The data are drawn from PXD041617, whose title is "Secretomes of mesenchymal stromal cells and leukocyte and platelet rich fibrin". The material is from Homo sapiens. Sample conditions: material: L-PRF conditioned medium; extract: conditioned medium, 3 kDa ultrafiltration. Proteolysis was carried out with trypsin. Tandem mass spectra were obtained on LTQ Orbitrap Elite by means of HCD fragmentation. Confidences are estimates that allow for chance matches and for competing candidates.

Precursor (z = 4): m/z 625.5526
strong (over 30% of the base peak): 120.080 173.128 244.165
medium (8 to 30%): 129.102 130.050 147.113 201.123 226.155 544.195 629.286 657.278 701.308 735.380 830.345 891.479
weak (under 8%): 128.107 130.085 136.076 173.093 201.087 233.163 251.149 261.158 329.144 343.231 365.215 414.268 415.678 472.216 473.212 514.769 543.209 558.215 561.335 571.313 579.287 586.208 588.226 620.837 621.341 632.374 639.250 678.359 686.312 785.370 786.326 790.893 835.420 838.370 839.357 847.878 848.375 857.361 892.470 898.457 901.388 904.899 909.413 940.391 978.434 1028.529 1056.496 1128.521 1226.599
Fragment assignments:
120.080 imm(F)
129.102 y(1)-H2O
130.085 y(1)-NH3
147.113 y(1)
173.093 int(EA-CO)
173.128 a(2)
201.087 int(EA)
201.123 b(2)
226.155 y(2)-H2O
233.163 int(LF-CO)
244.165 y(2)
251.149 int(LH)
261.158 int(LF)
329.144 int(NDV)
343.231 y(3)
414.268 y(4)
514.769 y(9) 2+
561.335 y(5)
571.313 y(10) 2+
588.226 b(5)
620.837 y(11) 2+
621.341 y(11) 2+ 13C
632.374 y(6)
678.359 y(12) 2+
701.308 b(6)
735.380 y(13) 2+
790.893 y(14)-H2O 2+
830.345 b(7)
835.420 y(15) 2+
891.479 y(8)
901.388 b(8)
1028.529 y(9)
1128.521 b(20) 2+
Candidate: SLFTDLEAENDVLHC[+57.0215]VAFAVPK with an aluminium ion in place of three protons (+23.958 Da) (unlocalised)
Probability correct: 90%
Next best: none
Precursor neutral mass: 2498.181 Da